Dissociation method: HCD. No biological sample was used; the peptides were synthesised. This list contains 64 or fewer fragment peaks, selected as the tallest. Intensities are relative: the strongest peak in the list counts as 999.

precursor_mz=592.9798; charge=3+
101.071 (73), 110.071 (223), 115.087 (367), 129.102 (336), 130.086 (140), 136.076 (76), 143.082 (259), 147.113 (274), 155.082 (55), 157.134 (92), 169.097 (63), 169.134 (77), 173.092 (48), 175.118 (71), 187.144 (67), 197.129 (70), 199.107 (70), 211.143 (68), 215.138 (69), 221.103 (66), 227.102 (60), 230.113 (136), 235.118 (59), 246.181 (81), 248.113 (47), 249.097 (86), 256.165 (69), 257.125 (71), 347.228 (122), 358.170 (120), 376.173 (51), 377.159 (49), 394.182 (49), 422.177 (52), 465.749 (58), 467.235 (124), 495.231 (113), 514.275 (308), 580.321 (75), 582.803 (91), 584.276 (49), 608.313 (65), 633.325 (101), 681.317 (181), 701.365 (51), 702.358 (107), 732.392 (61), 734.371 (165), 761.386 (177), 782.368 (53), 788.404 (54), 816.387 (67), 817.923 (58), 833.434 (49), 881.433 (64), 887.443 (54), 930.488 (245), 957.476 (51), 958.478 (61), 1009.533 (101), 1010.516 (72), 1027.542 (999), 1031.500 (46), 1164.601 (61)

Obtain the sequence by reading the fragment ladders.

Precursor m/z 592.9798, charge 3+, neutral mass 1775.918 Da.

Reading from the C-terminal end, the y series starts at water plus a proton (19.018):
y1 147.113: +128.095 = K
y2 246.181: +99.068 = V
y3 347.228: +101.047 = T
y ion 633.325: +286.097 = a gap that this step does not resolve
y ion 734.371: +101.046 = T
y ion 833.434: +99.063 = V
y ion 930.488: +97.054 = P
y ion 1027.542: +97.054 = P
y ion 1164.601: +137.059 = H
What is left from the last y ion to MH+: 612.32 = a gap that this step does not resolve

b series (read from the N-terminus; start 1.007, a proton):
b2 143.082: +142.075 = a gap consistent with A + A
b3 256.165: +113.083 = L/I

Between the cleavages of b 256.165 and y 1164.601, by the precursor mass: 357.17 = a gap that this step does not resolve

That gives [142.075]L[357.17]HPPVT[286.097]TVK; these steps do not settle the rest. Any L could be I.

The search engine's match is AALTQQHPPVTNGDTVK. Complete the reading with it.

AA accounts for the 142.075 gap (calc. 142.074).
TQQ accounts for the 357.17 gap (calc. 357.165).
NGD accounts for the 286.097 gap (calc. 286.091).
Calculated mass 1775.917 Da; observed 1775.918 Da.

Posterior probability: 0.99
Peak annotations: 147.113 (y1+), 246.181 (y2+), 347.228 (y3+), 633.325 (y6+), 734.371 (y7+), 833.434 (y8+), 930.488 (y9+), 465.749 (y9++), 1027.542 (y10+), 514.275 (y10++), 1164.601 (y11+), 582.803 (y11++), 761.386 (y14++), 817.923 (y15++), 143.082 (b2+), 256.165 (b3+), 129.102 (y1-H2O+), 130.086 (y1-NH3+), 1009.533 (y10-H2O+), 1010.516 (y10-NH3+), 115.087 (a2+), 169.134 (internal PV-CO), 187.144 (internal LT-CO), 197.129 (internal PV), 215.138 (internal LT), 230.113 (internal TQ), 235.118 (internal HP), 257.125 (internal QQ), 358.170 (internal TQQ), 394.182 (internal QQH), 495.231 (internal TQQH), 101.071 (imm. Q), 110.071 (imm. H)